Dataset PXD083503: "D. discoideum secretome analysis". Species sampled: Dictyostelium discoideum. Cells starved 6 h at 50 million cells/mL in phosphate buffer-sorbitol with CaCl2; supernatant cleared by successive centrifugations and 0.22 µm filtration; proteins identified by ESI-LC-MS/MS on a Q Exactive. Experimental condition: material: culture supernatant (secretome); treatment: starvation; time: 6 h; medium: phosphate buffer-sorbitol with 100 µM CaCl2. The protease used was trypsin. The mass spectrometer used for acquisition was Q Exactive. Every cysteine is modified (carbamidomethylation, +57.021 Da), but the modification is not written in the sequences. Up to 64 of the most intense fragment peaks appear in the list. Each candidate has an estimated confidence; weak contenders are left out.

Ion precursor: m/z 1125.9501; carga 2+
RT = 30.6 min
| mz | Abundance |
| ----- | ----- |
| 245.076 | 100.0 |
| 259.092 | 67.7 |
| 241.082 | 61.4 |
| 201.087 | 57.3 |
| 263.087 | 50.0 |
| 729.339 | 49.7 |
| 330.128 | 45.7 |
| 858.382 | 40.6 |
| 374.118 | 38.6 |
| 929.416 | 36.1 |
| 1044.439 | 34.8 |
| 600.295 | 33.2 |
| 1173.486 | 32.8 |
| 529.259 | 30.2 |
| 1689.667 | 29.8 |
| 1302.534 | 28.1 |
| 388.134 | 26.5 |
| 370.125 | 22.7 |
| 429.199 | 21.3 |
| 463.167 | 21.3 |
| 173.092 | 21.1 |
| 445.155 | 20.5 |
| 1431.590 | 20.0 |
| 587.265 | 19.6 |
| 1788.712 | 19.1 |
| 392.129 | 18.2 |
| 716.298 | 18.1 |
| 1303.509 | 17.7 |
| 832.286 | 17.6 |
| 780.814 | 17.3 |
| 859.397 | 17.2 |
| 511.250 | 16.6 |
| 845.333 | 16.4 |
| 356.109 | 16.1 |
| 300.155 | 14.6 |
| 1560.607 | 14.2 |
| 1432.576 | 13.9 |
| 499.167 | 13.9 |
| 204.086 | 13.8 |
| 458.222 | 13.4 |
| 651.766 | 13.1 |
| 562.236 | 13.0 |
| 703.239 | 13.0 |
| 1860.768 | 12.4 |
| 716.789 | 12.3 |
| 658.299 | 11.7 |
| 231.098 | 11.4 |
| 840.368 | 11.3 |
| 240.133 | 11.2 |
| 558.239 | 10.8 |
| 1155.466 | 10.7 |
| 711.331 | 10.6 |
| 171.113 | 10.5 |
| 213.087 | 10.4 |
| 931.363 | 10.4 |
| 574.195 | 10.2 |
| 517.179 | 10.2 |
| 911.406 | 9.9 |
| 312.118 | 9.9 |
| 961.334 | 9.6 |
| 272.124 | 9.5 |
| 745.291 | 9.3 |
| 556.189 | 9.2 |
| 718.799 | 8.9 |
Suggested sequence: AAEKEAEEADEEEEEVAEED
Match confidence: 99%
Modified residues: none; Calculated monoisotopic mass: 2249.8819 Da; Mass error: +1.7 ppm; Matched intensity: 82%; Bond coverage: 15 of 19; Protein: Calreticulin (crtA, Q23858); Protein positions: 382-401; Cleavage: one end was not made by the enzyme; Residues the ladder does not order: A1-E3, K4-E5, E19-D20
Fragment annotation:
  263.087 y2
  392.129 y3
  463.167 y4
  562.236 y5
  272.124 b3
  529.259 b5
  600.295 b6
  729.339 b7
  858.382 b8
  929.416 b9
  1044.439 b10
  1173.486 b11
  1302.534 b12
  651.766 b12++
  1431.590 b13
  716.298 b13++
  1560.607 b14
  780.814 b14++
  1689.667 b15
  845.333 b15++
  1788.712 b16
  245.076 y2-H2O
  374.118 y3-H2O
  445.155 y4-H2O
  931.363 y8-H2O
  511.250 b5-H2O
  711.331 b7-H2O
  840.368 b8-H2O
  911.406 b9-H2O
  1155.466 b11-H2O
  171.113 internal VA
  173.092 internal AE-CO
  201.087 internal AE
  231.098 internal EE-CO
  241.082 internal EE-H2O
  259.092 internal EE
  300.155 internal EVA
  312.118 internal EAE-H2O
  330.128 internal EAE
  370.125 internal EEE-H2O
  388.134 internal EEE
  429.199 internal EEVA
  458.222 internal AEKE
  517.179 internal EEEE